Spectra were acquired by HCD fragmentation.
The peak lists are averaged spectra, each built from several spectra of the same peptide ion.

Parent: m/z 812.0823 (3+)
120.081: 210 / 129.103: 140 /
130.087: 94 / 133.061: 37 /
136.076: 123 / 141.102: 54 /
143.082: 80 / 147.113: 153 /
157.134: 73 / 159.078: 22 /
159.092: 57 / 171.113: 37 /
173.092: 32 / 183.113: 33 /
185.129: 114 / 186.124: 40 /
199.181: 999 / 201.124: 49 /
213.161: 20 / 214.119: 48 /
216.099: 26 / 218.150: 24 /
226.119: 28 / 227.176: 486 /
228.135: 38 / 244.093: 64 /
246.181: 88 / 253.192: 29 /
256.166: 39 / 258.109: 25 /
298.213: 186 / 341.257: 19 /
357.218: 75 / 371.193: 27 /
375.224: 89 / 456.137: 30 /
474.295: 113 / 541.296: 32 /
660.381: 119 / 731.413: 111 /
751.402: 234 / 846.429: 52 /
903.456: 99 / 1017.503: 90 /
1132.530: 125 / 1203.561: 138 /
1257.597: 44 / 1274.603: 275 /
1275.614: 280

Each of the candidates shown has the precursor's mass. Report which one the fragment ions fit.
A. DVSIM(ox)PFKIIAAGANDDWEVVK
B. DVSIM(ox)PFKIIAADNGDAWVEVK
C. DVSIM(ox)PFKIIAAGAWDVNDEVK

DVSIM(ox)PFKIIAADNGDAWVEVK (B). Count of matched b and y ions: 7 for A, 12 for B and 6 for C.

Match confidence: very high
Peaks accounted for: [(1275.614, "y12 isotope"), (1274.603, "y12"), (120.081, "Imm-F"), (298.213, "int. IIA"), (147.113, "y1"), (129.103, "y1-H2O"), (1203.561, "y11"), (1132.530, "y10"), (660.381, "y5"), (474.295, "y4"), (731.413, "y6"), (903.456, "y8"), (130.087, "y1-NH3"), (1017.503, "y9"), (375.224, "y3"), (246.181, "y2"), (357.218, "y3-H2O"), (244.093, "int. GDA"), (159.092, "Imm-W"), (846.429, "y7"), (1257.597, "y12-NH3"), (256.166, "int. IAA"), (371.193, "int. IAAD"), (258.109, "int. AAD")]